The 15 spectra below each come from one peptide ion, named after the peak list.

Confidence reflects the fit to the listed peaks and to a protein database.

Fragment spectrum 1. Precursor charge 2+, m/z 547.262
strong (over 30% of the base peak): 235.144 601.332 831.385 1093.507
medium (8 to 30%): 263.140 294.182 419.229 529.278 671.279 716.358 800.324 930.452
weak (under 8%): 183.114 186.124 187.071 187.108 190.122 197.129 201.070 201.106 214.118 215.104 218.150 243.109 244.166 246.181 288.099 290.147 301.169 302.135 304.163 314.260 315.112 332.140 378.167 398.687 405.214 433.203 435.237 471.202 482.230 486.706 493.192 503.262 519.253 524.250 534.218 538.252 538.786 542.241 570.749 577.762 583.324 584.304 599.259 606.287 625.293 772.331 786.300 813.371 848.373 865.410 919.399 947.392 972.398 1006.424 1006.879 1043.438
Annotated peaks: int VD-28 187.108, int VD 215.104, a2 235.144, b2 263.140, y5^2 301.169, y2 304.163, b3 378.167, b4 493.192, precursor-18^2 538.252, y5-18 583.324, y5-17 584.304, y5 601.332, y6 716.358, y7-18 813.371, y7 831.385, b8 919.399, y8 930.452
Putative peptide: YVDDPTVER
Assignment confidence: 0.99
Elemental formula: C47H72N12O18
Protein match: ARF guanine-nucleotide exchange factor 1 (GEA1, P47102)
Protein's organism: Saccharomyces cerevisiae
Precursor neutral mass: 1092.509 Da
Residues the ladder does not order: P5-V7

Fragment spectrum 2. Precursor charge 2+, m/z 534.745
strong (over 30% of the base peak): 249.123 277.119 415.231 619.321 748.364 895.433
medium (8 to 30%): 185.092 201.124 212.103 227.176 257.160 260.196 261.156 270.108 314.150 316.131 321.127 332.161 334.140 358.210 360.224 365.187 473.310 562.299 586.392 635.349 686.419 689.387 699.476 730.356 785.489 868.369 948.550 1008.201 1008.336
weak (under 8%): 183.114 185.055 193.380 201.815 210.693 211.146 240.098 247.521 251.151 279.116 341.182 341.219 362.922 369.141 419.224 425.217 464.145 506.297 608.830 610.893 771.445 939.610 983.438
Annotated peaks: y2 261.156, int FEG-18 316.131, b2 321.127, int FEG 334.140, y3-17 341.182, y3 358.210, y4 415.231, y5 562.299, y6 619.321, y7-18 730.356, y7 748.364, y8 895.433
Putative peptide: (ac)-MFEGFGPNK
Assignment confidence: 0.99
Elemental formula: C49H69N11O14S
Protein match: Replication factor C subunit 2 (RFC2, P40348)
Protein's organism: Saccharomyces cerevisiae
Precursor neutral mass: 1067.475 Da
Residues the ladder does not order: N8-K9

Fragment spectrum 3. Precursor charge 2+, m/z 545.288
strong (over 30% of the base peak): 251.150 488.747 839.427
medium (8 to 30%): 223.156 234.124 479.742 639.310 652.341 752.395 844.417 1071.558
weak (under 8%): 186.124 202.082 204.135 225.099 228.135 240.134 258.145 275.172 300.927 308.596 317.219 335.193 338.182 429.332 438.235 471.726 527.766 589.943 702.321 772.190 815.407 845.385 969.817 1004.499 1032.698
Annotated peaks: int SN 202.082, a2 223.156, int HS 225.099, b2 251.150, y2-17 258.145, y2 275.172, b3 338.182, y3 438.235, y8-18^2 479.742, y8^2 488.747, y5 639.310, b6 652.341, y6 752.395, b7 815.407, y7 839.427
Putative peptide: LHSLSNYQK
Assignment confidence: 0.99
Elemental formula: C48H76N14O15
Protein match: General negative regulator of transcription subunit 4 (MOT2, P34909)
Protein's organism: Saccharomyces cerevisiae
Precursor neutral mass: 1088.561 Da
Residues the ladder does not order: S5-N6, Q8-K9

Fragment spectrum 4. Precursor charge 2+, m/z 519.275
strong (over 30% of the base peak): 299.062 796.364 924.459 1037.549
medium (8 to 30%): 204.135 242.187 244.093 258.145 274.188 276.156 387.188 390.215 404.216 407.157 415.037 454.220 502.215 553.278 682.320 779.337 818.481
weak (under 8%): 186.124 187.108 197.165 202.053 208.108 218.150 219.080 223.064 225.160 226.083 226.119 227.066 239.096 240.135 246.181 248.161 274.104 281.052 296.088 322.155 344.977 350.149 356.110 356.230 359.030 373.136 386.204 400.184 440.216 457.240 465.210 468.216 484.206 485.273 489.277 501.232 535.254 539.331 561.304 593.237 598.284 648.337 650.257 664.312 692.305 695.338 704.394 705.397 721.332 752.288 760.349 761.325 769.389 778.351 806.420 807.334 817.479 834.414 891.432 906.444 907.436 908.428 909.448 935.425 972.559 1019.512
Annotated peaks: y2-18 186.124, y2-17 187.108, y2 204.135, b2-17 225.160, int NE-18 226.083, b2 242.187, int NE 244.093, int YW-28 322.155, int YW 350.149, b3 356.230, y3 390.215, int NEY 407.157, y7-17^2 454.220, b4 485.273, int KNEY 535.254, y4 553.278, int NEYW 593.237, b5 648.337, y5-18 664.312, y5 682.320, y6-18 778.351, y6-17 779.337, y6 796.364, a6 806.420, b6 834.414, b7 891.432, y7-18 906.444, y7-17 907.436, y7 924.459, precursor 1037.549
Putative peptide: IKNEYWGK
Assignment confidence: 0.99
Elemental formula: C49H72N12O13
Protein match: DNA-directed RNA polymerase I subunit RPA190 (RPA190, P10964)
Protein's organism: Saccharomyces cerevisiae
Precursor neutral mass: 1036.535 Da
Residues the ladder does not order: none

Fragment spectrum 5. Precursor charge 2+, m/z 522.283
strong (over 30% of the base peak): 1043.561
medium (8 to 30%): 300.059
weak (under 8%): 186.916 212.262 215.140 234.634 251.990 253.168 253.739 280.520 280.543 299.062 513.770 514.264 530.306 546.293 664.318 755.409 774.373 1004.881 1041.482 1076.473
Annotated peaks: b2-17 253.168, precursor-17^2 513.770, b4 514.264, y4 530.306, b6 755.409, y6 774.373, precursor 1043.561
Putative peptide: IREDLQNR
Assignment confidence: 0.90
Elemental formula: C42H74N16O15
Precursor neutral mass: 1042.551 Da
Residues the ladder does not order: I1-R2, E3-D4, L5-Q6, N7-R8

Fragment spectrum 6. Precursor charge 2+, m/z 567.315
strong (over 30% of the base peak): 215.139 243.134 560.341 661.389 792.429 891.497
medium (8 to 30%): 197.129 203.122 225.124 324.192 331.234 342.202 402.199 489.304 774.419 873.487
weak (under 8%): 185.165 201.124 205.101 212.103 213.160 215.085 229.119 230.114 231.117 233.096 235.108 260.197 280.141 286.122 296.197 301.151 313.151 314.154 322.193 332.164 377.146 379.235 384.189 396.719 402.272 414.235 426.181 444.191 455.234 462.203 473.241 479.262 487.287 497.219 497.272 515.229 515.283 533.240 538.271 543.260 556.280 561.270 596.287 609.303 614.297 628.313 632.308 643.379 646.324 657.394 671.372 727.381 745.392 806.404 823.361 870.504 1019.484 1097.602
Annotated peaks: int IV-28 185.165, int VM-28 203.122, int MT-28 205.101, int ASA-18 212.103, int IV 213.160, int MT-18 215.085, a2 215.139, b2-18 225.124, int ASA 230.114, int VM 231.117, int MT 233.096, b2 243.134, y2 260.197, int ASAA 301.151, int VMT-18 314.154, y7-18^2 322.193, b3-18 324.192, y3 331.234, int VMT 332.164, b3 342.202, y8^2 396.719, y4 402.272, b4-18 455.234, b4 473.241, y5 489.304, b5-18 556.280, y6 560.341, y7-18 643.379, y7 661.389, y8-18 774.419, y8 792.429, y9-18 873.487, y9 891.497
Putative peptide: EIVMTASAAIK
Assignment confidence: 0.99
Elemental formula: C49H88N12O16S
Protein match: DNA-directed RNA polymerase I subunit RPA190 (RPA190, P10964)
Protein's organism: Saccharomyces cerevisiae
Precursor neutral mass: 1132.615 Da
Residues the ladder does not order: E1-I2, I10-K11

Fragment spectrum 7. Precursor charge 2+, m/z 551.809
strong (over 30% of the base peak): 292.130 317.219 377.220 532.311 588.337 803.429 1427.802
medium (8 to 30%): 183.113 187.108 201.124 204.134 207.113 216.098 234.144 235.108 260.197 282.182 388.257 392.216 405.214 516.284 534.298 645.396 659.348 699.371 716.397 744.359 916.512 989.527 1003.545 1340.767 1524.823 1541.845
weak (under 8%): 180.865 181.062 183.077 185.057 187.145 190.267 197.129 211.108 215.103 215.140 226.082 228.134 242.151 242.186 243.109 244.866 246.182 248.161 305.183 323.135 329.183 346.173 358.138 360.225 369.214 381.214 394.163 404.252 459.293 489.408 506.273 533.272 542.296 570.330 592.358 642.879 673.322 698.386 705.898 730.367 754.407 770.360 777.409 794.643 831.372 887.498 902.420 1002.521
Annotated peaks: b2 187.108, y2 234.144, b3-18 282.182, y3 305.183, int LSQ 329.183, b4-18 369.214, y4 392.216, y6-18 570.330, y6 588.337, y7-18 698.386, y7-17 699.371, y7 716.397, y8 803.429, y9 916.512, y10 1003.545
Putative peptide: VSLSQPVSASK
Assignment confidence: 0.99
Elemental formula: C47H83N13O17
Protein match: Regulatory protein SIR4 (SIR4, P11978)
Protein's organism: Saccharomyces cerevisiae
Precursor neutral mass: 1101.603 Da
Residues the ladder does not order: P6-V7, S10-K11

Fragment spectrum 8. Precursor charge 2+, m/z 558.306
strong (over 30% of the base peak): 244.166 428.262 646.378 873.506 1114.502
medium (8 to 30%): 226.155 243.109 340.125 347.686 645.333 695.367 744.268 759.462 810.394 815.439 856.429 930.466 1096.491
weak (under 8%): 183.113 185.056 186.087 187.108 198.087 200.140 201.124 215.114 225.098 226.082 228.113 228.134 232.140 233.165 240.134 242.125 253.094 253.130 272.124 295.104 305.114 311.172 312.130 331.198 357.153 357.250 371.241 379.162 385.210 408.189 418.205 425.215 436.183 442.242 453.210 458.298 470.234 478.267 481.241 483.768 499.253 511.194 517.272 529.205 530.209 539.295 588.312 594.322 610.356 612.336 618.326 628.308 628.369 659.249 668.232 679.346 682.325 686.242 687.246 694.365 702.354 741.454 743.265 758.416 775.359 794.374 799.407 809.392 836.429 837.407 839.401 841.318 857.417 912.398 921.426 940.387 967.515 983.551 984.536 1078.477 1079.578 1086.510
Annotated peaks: a3 215.114, b3-18 225.098, b3-17 226.082, y2-18 226.155, b3 243.109, y2 244.166, b4-17 340.125, b4 357.153, y3 357.250, a5 442.242, b5-17 453.210, y4 458.298, b5 470.234, y6-18 628.369, y6 646.378, y7-18 741.454, y7 759.462, y8 873.506, y9-18 983.551, y9-17 984.536
Putative peptide: GGQNLSTTLPK
Assignment confidence: 0.99
Elemental formula: C47H82N14O17
Protein match: Uncharacterized glycosyl hydrolase YBR056W (YBR056W, P38081)
Protein's organism: Saccharomyces cerevisiae
Precursor neutral mass: 1114.597 Da
Residues the ladder does not order: G1-Q3, S6-T7, P10-K11

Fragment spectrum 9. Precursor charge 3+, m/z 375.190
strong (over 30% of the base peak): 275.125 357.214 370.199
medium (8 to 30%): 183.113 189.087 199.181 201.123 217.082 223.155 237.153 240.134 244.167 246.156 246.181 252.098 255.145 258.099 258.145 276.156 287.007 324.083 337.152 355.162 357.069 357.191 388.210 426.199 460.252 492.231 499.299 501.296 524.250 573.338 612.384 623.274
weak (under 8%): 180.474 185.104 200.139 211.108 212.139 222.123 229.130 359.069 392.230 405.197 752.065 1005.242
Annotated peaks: y2-18 258.145, b2 275.125, y2 276.156, b3-18 370.199, b3 388.210, y3 405.197, y4 492.231, b4 501.296, y5 623.274
Putative peptide: HHLIMSEEK
Assignment confidence: 0.99
Elemental formula: C48H78N14O15S
Protein match: Uncharacterized protein YGR266W (YGR266W, P53326)
Protein's organism: Saccharomyces cerevisiae
Precursor neutral mass: 1122.548 Da
Residues the ladder does not order: E8-K9

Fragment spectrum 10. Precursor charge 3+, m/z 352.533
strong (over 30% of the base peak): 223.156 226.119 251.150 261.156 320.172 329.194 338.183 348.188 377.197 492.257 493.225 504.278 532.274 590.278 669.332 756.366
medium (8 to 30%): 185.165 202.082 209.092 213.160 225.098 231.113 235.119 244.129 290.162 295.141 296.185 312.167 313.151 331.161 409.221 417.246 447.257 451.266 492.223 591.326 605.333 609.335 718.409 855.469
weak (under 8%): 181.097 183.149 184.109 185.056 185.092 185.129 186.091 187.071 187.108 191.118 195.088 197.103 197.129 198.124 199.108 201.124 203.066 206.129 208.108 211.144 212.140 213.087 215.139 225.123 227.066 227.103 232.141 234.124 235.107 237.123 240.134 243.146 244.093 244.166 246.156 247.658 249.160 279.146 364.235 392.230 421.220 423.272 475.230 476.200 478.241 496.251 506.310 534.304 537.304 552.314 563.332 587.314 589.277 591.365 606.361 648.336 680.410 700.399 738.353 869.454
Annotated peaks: b2 201.124, y2-18 243.146, y2-17 244.129, y2 261.156, b3-18 320.172, y3-17 331.161, b3 338.183, y3 348.188, int IHI 364.235, int HITG 409.221, a4 423.272, y4 447.257, b4 451.266, y5 504.278, b5-18 534.304, b5 552.314, y6-18 587.314, b6-18 591.326, b6 609.335, y7-18 700.399, y7 718.409, y8 855.469
Putative peptide: SIHITGVSNK
Assignment confidence: 0.99
Elemental formula: C45H78N14O15
Protein match: Multifunctional protein URA2 (URA2, P07259)
Protein's organism: Saccharomyces cerevisiae
Precursor neutral mass: 1054.577 Da
Residues the ladder does not order: S1-I2, N9-K10

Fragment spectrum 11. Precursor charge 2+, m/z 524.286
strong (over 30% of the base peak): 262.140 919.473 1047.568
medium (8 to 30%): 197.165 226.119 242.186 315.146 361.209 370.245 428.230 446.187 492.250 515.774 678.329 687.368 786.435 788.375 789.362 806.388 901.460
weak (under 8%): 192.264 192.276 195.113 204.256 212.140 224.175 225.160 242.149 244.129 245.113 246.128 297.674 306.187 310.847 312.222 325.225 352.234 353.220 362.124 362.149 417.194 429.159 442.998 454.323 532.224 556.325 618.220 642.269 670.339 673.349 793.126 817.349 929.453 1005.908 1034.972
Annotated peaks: b2-18 224.175, b2-17 225.160, int LQ 242.149, b2 242.186, y2-18 244.129, y2-17 245.113, y2 262.140, int QW 315.146, b3-18 352.234, b3-17 353.220, y3 361.209, b3 370.245, int WMV 417.194, int LQW 428.230, int QWM 446.187, y4 492.250, precursor-17^2 515.774, int WMVD 532.224, b4 556.325, b5-17 670.339, y5 678.329, b5 687.368, b6 786.435, y6-18 788.375, y6-17 789.362, y6 806.388, b7 901.460, y7 919.473, precursor 1047.568
Putative peptide: KLQWMVDK
Assignment confidence: 0.99
Elemental formula: C48H78N12O12S
Protein match: Glutamate--tRNA ligase, cytoplasmic (GUS1, P46655)
Protein's organism: Saccharomyces cerevisiae
Precursor neutral mass: 1046.557 Da
Residues the ladder does not order: none

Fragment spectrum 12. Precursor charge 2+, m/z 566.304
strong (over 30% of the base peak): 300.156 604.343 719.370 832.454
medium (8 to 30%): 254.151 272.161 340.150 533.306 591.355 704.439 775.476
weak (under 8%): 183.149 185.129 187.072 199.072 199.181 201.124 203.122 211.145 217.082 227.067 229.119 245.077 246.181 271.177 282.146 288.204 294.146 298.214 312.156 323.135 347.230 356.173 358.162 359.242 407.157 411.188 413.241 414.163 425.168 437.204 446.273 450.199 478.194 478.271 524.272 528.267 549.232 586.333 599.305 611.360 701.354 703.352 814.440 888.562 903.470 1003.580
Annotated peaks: int AL 185.129, b2 187.072, int ID-28 201.124, int ID 229.119, y2-17 271.177, a3 272.161, b3-18 282.146, y2 288.204, b3 300.156, y3 359.242, b4 413.241, y4 446.273, b5 528.267, y5 533.306, y6-18 586.333, b6 599.305, y6 604.343, y7-18 701.354, y7 719.370, y8-18 814.440, y8 832.454
Putative peptide: (ac)-SGIIDASSALR
Assignment confidence: 0.99
Elemental formula: C47H82N14O18
Protein match: Cell division control protein 11 (CDC11, P32458)
Protein's organism: Saccharomyces cerevisiae
Precursor neutral mass: 1130.593 Da
Residues the ladder does not order: S1-G2, L10-R11

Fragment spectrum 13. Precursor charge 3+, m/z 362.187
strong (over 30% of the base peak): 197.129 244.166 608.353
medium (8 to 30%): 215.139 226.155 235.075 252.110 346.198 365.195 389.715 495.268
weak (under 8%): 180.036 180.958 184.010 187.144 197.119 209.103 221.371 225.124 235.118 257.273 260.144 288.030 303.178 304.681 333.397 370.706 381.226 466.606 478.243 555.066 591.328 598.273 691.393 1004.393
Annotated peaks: a2 215.139, b2-18 225.124, y2-18 226.155, y2 244.166, y5^2 304.681, int LNH 365.195, y3 381.226, y4-17 478.243, y4 495.268, y5-17 591.328, y5 608.353, y6-64 691.393
Putative peptide: EISM(ox)LNHPK
Assignment confidence: 0.99
Elemental formula: C46H77N13O15S
Protein match: Sorting nexin-3 (SNX3, Q08826)
Protein's organism: Saccharomyces cerevisiae
Precursor neutral mass: 1083.539 Da
Residues the ladder does not order: E1-M4, P8-K9

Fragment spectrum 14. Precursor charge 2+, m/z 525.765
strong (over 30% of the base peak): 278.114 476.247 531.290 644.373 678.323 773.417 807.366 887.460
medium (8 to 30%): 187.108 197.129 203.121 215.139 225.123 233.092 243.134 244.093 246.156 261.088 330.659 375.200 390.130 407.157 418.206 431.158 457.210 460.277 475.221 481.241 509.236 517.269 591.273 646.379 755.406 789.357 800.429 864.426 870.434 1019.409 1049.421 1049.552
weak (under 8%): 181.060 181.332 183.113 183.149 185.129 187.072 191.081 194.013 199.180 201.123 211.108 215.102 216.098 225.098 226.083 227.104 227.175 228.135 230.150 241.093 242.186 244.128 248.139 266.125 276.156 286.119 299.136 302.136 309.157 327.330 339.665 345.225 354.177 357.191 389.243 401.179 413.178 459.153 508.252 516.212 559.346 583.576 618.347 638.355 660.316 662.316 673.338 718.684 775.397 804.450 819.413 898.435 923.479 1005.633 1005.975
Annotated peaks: b2-17 261.088, b2 278.114, b3-17 390.130, y3-17 401.179, b3 407.157, y3 418.206, y4 531.290, y5 644.373, y6-18 755.406, y6 773.417, y7-17 870.434, y7 887.460
Putative peptide: YNEILNER
Assignment confidence: 0.99
Elemental formula: C45H71N13O16
Protein match: Ubiquitin-like-specific protease 1 (ULP1, Q02724)
Protein's organism: Saccharomyces cerevisiae
Precursor neutral mass: 1049.515 Da
Residues the ladder does not order: N6-R8

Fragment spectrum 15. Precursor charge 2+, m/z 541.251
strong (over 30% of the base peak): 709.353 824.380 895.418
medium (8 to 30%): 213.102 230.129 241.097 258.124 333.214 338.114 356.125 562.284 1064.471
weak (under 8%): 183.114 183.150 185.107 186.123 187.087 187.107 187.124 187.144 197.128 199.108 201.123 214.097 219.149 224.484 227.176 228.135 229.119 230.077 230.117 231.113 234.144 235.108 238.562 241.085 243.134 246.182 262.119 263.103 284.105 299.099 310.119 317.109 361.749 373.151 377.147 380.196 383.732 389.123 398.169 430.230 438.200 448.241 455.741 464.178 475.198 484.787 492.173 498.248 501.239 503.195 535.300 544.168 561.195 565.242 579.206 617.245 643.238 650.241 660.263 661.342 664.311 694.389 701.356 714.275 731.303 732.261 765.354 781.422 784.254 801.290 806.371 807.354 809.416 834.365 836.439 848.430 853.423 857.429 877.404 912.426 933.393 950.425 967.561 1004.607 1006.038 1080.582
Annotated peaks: int SV 187.107, int ND 230.077, a2 230.129, int DF-28 235.108, y2 246.182, b2 258.124, int FN 262.119, int DF 263.103, int NDS-18 299.099, int NDS 317.109, y3 333.214, b3 373.151, int DFN 377.147, y4-18 430.230, y4 448.241, int FNDS 464.178, int DFND 492.173, y5 562.284, y6 709.353, b6-17 732.261, y7-18 806.371, y7-17 807.354, y7 824.380, y8-18 877.404, y8 895.418
Putative peptide: WADFNDSVK
Assignment confidence: 0.99
Elemental formula: C49H68N12O16
Protein match: Midasin (MDN1, Q12019)
Protein's organism: Saccharomyces cerevisiae
Precursor neutral mass: 1080.487 Da
Residues the ladder does not order: V8-K9

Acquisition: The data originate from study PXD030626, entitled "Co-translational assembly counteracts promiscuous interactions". Species of origin: Saccharomyces cerevisiae. Strep-Tactin affinity pull-down eluates reduced (TCEP), alkylated (IAA), S-trap tryptic digestion, OASIS desalting; nano-LC C18 (50 cm) 90 min gradient, data-dependent HCD on Orbitrap Fusion Lumos. Recorded for this sample: material: affinity pull-down eluate. Cleaved with trypsin. Measured on Orbitrap Fusion Lumos. Fragment peaks have been charge-reduced to 1+ wherever their charge could be determined.